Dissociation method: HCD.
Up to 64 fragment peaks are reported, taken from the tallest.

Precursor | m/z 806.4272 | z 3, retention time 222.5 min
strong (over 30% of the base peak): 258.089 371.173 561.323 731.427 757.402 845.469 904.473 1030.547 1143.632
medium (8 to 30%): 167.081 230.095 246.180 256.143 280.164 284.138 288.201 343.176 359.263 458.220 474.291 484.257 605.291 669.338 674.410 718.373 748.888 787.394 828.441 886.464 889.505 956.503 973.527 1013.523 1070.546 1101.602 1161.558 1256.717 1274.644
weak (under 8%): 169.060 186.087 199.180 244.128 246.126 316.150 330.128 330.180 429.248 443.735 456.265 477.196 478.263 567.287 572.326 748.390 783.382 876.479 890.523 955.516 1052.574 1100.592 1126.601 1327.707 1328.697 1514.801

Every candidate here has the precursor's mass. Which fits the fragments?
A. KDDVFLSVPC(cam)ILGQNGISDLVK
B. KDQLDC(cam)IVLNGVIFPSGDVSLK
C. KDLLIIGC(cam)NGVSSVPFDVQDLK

A

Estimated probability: 99%
Explained peaks: 1030.547 -> y_10, 904.473 -> b_8, 258.089 -> internal-PC(cam), 757.402 -> y_14 2+, 845.469 -> y_8, 371.173 -> internal-PC(cam)I, 1143.632 -> y_11, 731.427 -> y_7, 561.323 -> y_5, 718.373 -> b_6, 230.095 -> internal-PC(cam)-CO, 886.464 -> b_8-H2O, 484.257 -> internal-PC(cam)IL, 1161.558 -> b_10, 1013.523 -> y_10-NH3, 787.394 -> b_7-H2O, 973.527 -> y_9, 1274.644 -> b_11, 605.291 -> b_5, 1256.717 -> y_12, 359.263 -> y_3, 246.180 -> y_2, 474.291 -> y_4, 956.503 -> y_9-NH3, 669.338 -> internal-PC(cam)ILGQ, 674.410 -> y_6, 748.888 -> y_14-NH3 2+, 828.441 -> y_8-NH3, 458.220 -> b_4, 478.263 -> y_9-H2O 2+, 1126.601 -> y_11-NH3, 572.326 -> y_11 2+, 186.087 -> internal-GQ, 443.735 -> b_8-H2O 2+, 244.128 -> b_2, 876.479 -> a_8, 316.150 -> internal-ISD, 955.516 -> y_9-H2O, 330.128 -> internal-DDV, 477.196 -> internal-DDVF, 748.390 -> y_14-H2O 2+